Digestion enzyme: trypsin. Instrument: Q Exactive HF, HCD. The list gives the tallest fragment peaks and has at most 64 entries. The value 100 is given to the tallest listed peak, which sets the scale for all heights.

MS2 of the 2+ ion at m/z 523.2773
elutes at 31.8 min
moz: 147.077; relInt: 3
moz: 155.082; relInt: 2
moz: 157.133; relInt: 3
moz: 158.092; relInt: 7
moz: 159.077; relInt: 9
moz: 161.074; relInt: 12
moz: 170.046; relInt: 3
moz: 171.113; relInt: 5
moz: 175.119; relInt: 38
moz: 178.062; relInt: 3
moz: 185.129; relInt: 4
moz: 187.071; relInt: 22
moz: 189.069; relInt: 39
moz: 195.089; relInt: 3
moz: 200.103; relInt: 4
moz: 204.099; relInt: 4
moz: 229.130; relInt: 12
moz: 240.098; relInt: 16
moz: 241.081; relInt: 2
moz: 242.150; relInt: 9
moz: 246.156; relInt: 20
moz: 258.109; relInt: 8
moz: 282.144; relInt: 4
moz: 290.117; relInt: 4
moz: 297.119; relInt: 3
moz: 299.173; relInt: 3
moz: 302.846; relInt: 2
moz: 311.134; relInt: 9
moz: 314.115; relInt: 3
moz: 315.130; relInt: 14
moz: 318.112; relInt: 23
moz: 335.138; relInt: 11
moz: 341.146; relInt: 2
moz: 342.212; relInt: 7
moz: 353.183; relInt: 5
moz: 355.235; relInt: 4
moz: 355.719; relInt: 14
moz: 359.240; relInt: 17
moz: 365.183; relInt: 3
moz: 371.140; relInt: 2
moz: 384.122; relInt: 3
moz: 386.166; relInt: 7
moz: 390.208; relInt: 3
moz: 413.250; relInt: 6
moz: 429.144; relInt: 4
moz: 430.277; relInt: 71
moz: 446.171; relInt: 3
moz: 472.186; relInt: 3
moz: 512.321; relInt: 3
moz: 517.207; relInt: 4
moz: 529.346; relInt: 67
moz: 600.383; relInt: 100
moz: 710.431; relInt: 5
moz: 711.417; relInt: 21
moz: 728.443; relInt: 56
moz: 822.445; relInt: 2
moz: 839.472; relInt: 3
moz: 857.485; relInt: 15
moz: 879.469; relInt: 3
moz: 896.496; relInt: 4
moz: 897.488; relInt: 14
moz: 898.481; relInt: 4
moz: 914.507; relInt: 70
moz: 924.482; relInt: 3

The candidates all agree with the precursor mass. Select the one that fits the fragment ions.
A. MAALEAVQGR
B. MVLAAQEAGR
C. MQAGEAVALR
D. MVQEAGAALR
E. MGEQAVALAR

It is E, MGEQAVALAR. Matched b and y ions: 2 for A, 2 for B, 5 for C, 4 for D and 13 for E.

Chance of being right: 0.99
Peak assignments: 157.13 = int AL-28 | 158.09 = y1-17 | 159.08 = int GE-28 | 161.07 = a2 | 171.11 = int AV | 175.12 = y1 | 185.13 = int AL | 187.07 = int GE | 189.07 = b2 | 200.10 = int QA | 229.13 = y2-17 | 240.10 = int EQ-18 | 242.15 = int AVA | 246.16 = y2 | 258.11 = int EQ | 290.12 = a3 | 297.12 = int GEQ-18 | 299.17 = int QAV | 315.13 = int GEQ | 318.11 = b3 | 342.21 = y3-17 | 355.24 = int AVAL | 359.24 = y3 | 386.17 = int GEQA | 413.25 = y4-17 | 429.14 = b4-17 | 430.28 = y4 | 446.17 = b4 | 512.32 = y5-17 | 517.21 = b5 | 529.35 = y5 | 600.38 = y6 | 711.42 = y7-17 | 728.44 = y7 | 839.47 = y8-18 | 857.49 = y8 | 896.50 = y9-18 | 914.51 = y9